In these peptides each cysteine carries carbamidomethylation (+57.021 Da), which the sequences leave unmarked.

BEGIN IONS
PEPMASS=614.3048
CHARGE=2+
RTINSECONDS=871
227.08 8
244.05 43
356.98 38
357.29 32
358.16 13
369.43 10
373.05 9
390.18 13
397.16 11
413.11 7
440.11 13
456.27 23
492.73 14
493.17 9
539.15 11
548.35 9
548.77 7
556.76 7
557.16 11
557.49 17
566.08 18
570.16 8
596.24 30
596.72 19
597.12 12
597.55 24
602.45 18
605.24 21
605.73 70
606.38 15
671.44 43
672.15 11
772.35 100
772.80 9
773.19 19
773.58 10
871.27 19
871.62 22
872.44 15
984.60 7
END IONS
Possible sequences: {"DQLVTGSHSQR": 0.99}
Elemental formula: C49H82N18O19
Calculated monoisotopic mass: 1226.6004 Da
Precursor mass error: -4.3 ppm
Bond coverage: 6 of 10
Protein match: Phosphatidylinositol 3-kinase (AB1Y20_003170, A0AB34JDJ2)
Residues: 1097-1107
Species: Prymnesium parvum
Precursor neutral mass: 1226.595 Da
Fragment ions: 227.08 -> b2-NH3+, 244.05 -> b2+, 356.98 -> b3+, 390.18 -> y3+, 456.27 -> b4+, 492.73 -> y9++, 539.15 -> b5-H2O+, 556.76 -> y10++, 596.24 -> b6-H2O+ or y5-H2O+, 605.73 -> precursor-H2O++, 671.44 -> y6+, 772.35 -> y7+, 871.62 -> y8+, 872.44 -> y8+ iso1, 984.60 -> y9+

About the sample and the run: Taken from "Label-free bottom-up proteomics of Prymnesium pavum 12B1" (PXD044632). The sample material stems from Prymnesium parvum. Sample conditions: strain: 12B1; material: lyophilized cell pellet; extract: tryptic peptides (urea/SDS lysate). The protein sample was treated with trypsin for digestion. Instrument: Orbitrap Fusion (fragmentation by CID). The fragment scans are low resolution (about ±0.5 m/z).